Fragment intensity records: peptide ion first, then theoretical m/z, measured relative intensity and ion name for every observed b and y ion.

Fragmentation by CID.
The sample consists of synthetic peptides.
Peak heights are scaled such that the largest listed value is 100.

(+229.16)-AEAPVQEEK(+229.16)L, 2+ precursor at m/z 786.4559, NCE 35
<pre>
1071.625 ; intensité 100 <y7>,
430.250 ; intensité 81 <b2>,
501.287 ; intensité 60 <b3>,
1142.662 ; intensité 43 <y8>,
720.909 ; intensité 35 <b9++>,
489.360 ; intensité 32 <y2>,
618.402 ; intensité 25 <y3>,
1083.552 ; intensité 24 <b8>,
954.509 ; intensité 20 <b7>,
301.207 ; intensité 19 <b1>,
1271.704 ; intensité 17 <y9>,
697.408 ; intensité 15 <b5>,
747.445 ; intensité 15 <y4>,
875.504 ; intensité 15 <y5>,
825.467 ; intensité 13 <b6>,
598.340 ; intensité 6 <b4>,
974.572 ; intensité 6 <y6>,
487.790 ; intensité 2 <y6++>,
536.316 ; intensité 2 <y7++>,
571.835 ; intensité 2 <y8++>
</pre>

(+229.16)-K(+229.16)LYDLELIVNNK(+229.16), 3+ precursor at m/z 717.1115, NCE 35
<pre>
667.410 ; intensité 100 <b7++>,
610.868 ; intensité 38 <b6++>,
723.952 ; intensité 36 <b8++>,
773.486 ; intensité 34 <b9++>,
489.805 ; intensité 31 <b4++>,
604.362 ; intensité 30 <y3>,
703.430 ; intensité 29 <y4>,
490.319 ; intensité 21 <y2>,
816.514 ; intensité 12 <y5>,
830.508 ; intensité 12 <b10++>,
376.276 ; intensité 6 <y1>,
546.347 ; intensité 6 <b5++>,
1171.725 ; intensité 6 <y8>,
587.428 ; intensité 5 <b1>,
929.598 ; intensité 5 <y6>,
725.411 ; intensité 4 <y10++>,
887.529 ; intensité 4 <b11++>,
1220.729 ; intensité 3 <b6>,
432.291 ; intensité 2 <b3++>,
586.366 ; intensité 2 <y8++>,
700.512 ; intensité 2 <b2>,
978.602 ; intensité 2 <b4>,
1058.641 ; intensité 2 <y7>,
1333.813 ; intensité 2 <b7>,
350.760 ; intensité 1 <b2++>
</pre>

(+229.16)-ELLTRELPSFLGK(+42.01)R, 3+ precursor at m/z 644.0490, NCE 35
<pre>
846.483 ; intensité 100 <y7>,
878.514 ; intensité 67 <b13++>,
486.290 ; intensité 60 <b6++>,
472.297 ; intensité 53 <b2>,
786.467 ; intensité 53 <y13++>,
542.832 ; intensité 52 <b7++>,
708.408 ; intensité 46 <b10++>,
764.950 ; intensité 45 <b11++>,
421.768 ; intensité 37 <b5++>,
793.461 ; intensité 36 <b12++>,
585.381 ; intensité 28 <b3>,
423.745 ; intensité 25 <y7++>,
634.874 ; intensité 22 <b9++>,
959.567 ; intensité 21 <y8>,
662.398 ; intensité 20 <y5>,
749.430 ; intensité 20 <y6>,
402.246 ; intensité 17 <y3>,
729.925 ; intensité 16 <y12++>,
359.213 ; intensité 15 <b1>,
622.859 ; intensité 15 <y10++>,
515.330 ; intensité 14 <y4>,
686.429 ; intensité 14 <b4>,
1088.610 ; intensité 12 <y9>,
331.703 ; intensité 8 <y5++>,
673.383 ; intensité 8 <y11++>,
1084.656 ; intensité 8 <b7>,
842.530 ; intensité 7 <b5>,
544.809 ; intensité 6 <y9++>,
591.358 ; intensité 6 <b8++>,
971.572 ; intensité 3 <b6>,
345.224 ; intensité 2 <y2>,
480.287 ; intensité 2 <y8++>,
1415.810 ; intensité 2 <b10>,
1585.915 ; intensité 1 <b12>
</pre>

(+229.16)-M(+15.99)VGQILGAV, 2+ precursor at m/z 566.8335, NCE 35
<pre>
472.313 ; intensité 100 <y5>,
887.522 ; intensité 29 <b6>,
774.438 ; intensité 24 <b5>,
359.229 ; intensité 13 <y4>,
246.145 ; intensité 8 <y3>,
944.544 ; intensité 8 <b7>,
661.354 ; intensité 5 <b4>,
533.295 ; intensité 3 <b3>
</pre>

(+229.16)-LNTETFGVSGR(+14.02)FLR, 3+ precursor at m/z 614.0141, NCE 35
<pre>
833.462 ; intensité 100 <b13++>,
577.327 ; intensité 83 <y10++>,
749.442 ; intensité 48 <y6>,
687.387 ; intensité 46 <b4>,
776.920 ; intensité 40 <b12++>,
788.435 ; intensité 33 <b5>,
992.525 ; intensité 25 <b7>,
558.345 ; intensité 22 <b3>,
457.297 ; intensité 18 <b2>,
905.532 ; intensité 18 <y8>,
703.385 ; intensité 17 <b11++>,
435.271 ; intensité 13 <y3>,
605.388 ; intensité 13 <y4>,
692.373 ; intensité 13 <y12++>,
343.254 ; intensité 11 <b1>,
935.504 ; intensité 8 <b6>,
526.804 ; intensité 7 <y9++>,
453.269 ; intensité 6 <y8++>,
375.224 ; intensité 5 <y6++>,
1091.593 ; intensité 5 <b8>,
175.119 ; intensité 4 <y1>,
288.203 ; intensité 4 <y2>,
424.759 ; intensité 4 <y7++>,
641.849 ; intensité 3 <y11++>,
662.410 ; intensité 3 <y5>,
848.510 ; intensité 3 <y7>,
331.708 ; intensité 2 <y5++>,
303.198 ; intensité 1 <y4++>,
1052.600 ; intensité 1 <y9>,
1178.625 ; intensité 1 <b9>,
1235.647 ; intensité 1 <b10>
</pre>

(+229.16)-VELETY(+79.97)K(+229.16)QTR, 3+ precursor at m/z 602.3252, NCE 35
<pre>
553.284 ; intensité 100 <y6++>,
815.928 ; intensité 86 <b9++>,
700.408 ; intensité 74 <b4>,
701.375 ; intensité 69 <b7++>,
765.404 ; intensité 68 <b8++>,
674.347 ; intensité 64 <y8++>,
458.281 ; intensité 51 <b2>,
571.365 ; intensité 32 <b3>,
329.239 ; intensité 20 <b1>,
738.868 ; intensité 19 <y9++>,
801.456 ; intensité 14 <b5>,
276.167 ; intensité 10 <y2>,
175.119 ; intensité 6 <y1>,
404.225 ; intensité 6 <y3>,
381.245 ; intensité 5 <y4++>,
502.760 ; intensité 5 <y5++>,
761.483 ; intensité 5 <y4>,
1044.485 ; intensité 3 <b6>,
617.805 ; intensité 2 <y7++>,
1105.560 ; intensité 2 <y6>,
1004.513 ; intensité 1 <y5>
</pre>

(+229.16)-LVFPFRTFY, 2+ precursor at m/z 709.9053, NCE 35
<pre>
1076.556 ; intensité 100 <y8>,
977.488 ; intensité 97 <y7>,
589.391 ; intensité 89 <b3>,
442.323 ; intensité 79 <b2>,
830.420 ; intensité 77 <y6>,
343.254 ; intensité 71 <b1>,
619.368 ; intensité 65 <b8++>,
495.310 ; intensité 52 <b6++>,
545.834 ; intensité 32 <b7++>,
833.512 ; intensité 29 <b5>,
329.150 ; intensité 10 <y2>,
686.444 ; intensité 8 <b4>,
586.298 ; intensité 6 <y4>,
1090.661 ; intensité 6 <b7>,
733.367 ; intensité 5 <y5>,
415.713 ; intensité 3 <y6++>
</pre>

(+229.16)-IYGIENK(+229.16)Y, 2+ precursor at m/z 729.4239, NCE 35
<pre>
1115.593 ; intensité 100 <y7>,
638.887 ; intensité 62 <b7++>,
952.530 ; intensité 55 <y6>,
343.254 ; intensité 42 <b1>,
653.382 ; intensité 41 <y3>,
782.425 ; intensité 32 <y4>,
805.466 ; intensité 30 <b5>,
506.318 ; intensité 24 <b2>,
676.423 ; intensité 24 <b4>,
563.339 ; intensité 23 <b3>,
539.339 ; intensité 13 <y2>,
895.509 ; intensité 11 <y5>,
919.509 ; intensité 11 <b6>,
558.300 ; intensité 2 <y7++>,
476.769 ; intensité 1 <y6++>
</pre>

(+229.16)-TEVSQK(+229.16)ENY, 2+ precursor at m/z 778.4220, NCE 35
<pre>
687.885 ; intensité 100 <b8++>,
630.864 ; intensité 59 <b7++>,
997.515 ; intensité 35 <y6>,
460.260 ; intensité 33 <b2>,
566.342 ; intensité 24 <b6++>,
1096.584 ; intensité 22 <y7>,
559.329 ; intensité 18 <b3>,
1225.626 ; intensité 11 <y8>,
331.218 ; intensité 8 <b1>,
646.361 ; intensité 8 <b4>,
910.483 ; intensité 6 <y5>,
782.425 ; intensité 3 <y4>,
613.317 ; intensité 2 <y8++>,
455.745 ; intensité 1 <y5++>
</pre>

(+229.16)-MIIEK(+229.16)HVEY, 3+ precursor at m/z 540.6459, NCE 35
<pre>
605.873 ; intensité 100 <b6++>,
655.407 ; intensité 52 <b7++>,
716.421 ; intensité 21 <b4>,
474.295 ; intensité 12 <b2>,
452.758 ; intensité 9 <y5++>,
410.192 ; intensité 6 <y3>,
719.928 ; intensité 6 <b8++>,
182.081 ; intensité 3 <y1>,
311.124 ; intensité 3 <y2>,
361.211 ; intensité 3 <b1>,
587.379 ; intensité 3 <b3>
</pre>